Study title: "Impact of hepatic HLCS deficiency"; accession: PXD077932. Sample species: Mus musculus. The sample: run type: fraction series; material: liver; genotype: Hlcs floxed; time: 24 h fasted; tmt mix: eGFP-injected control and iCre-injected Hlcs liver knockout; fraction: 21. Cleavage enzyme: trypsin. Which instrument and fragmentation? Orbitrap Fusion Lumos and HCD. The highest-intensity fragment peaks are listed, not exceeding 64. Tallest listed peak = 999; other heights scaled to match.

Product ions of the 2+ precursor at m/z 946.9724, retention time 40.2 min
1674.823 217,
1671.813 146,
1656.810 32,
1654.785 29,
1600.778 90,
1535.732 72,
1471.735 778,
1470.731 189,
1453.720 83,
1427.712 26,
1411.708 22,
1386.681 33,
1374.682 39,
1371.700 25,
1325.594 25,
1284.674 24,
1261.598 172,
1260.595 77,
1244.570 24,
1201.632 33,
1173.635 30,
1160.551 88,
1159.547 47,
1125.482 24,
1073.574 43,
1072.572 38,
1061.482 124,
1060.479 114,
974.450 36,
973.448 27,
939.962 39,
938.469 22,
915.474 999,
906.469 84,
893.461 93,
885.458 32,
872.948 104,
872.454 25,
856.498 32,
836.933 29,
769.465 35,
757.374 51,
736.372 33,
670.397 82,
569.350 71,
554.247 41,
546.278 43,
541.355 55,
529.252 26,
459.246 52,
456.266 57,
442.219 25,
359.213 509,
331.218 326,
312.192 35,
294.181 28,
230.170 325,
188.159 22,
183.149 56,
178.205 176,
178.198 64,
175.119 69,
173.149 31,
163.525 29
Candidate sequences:
1. (tmt)-EPITVSSEQM(ox)SHFR (99%)
Modified residues: a TMT 6/10/11-plex tag on the N-terminus and oxidation on M10
Elemental formula: C78[13C]4H130N21[15N]O27S
Theoretical neutral mass: 1891.9301 Da
Matched intensity: 39%
Cleavages seen: 10 of 13
Source protein: Carbonic anhydrase 2 (Ca2, P00920)
Position in protein: 213-226
Precursor neutral mass: 1891.930 Da
Assigned peaks: 175.12 [y1], 230.17 [intact tag], 294.18 [int(PIT-H2O)], 312.19 [int(PIT)], 331.22 [a1], 359.21 [b1], 442.22 [y3-NH3], 456.27 [b2], 459.25 [y3], 529.25 [y4-NH3], 541.36 [a3], 546.28 [y4], 569.35 [b3], 670.40 [b4], 757.37 [y6-CH4SO], 769.47 [b5], 856.50 [b6], 973.45 [y8-CH4SO], 1060.48 [y9-CH4SO], 1061.48 [y9-CH4SO isotope], 1072.57 [b8], 1073.57 [b8 isotope], 1159.55 [y10-CH4SO], 1260.60 [y11-CH4SO], 1470.73 [y13-CH4SO]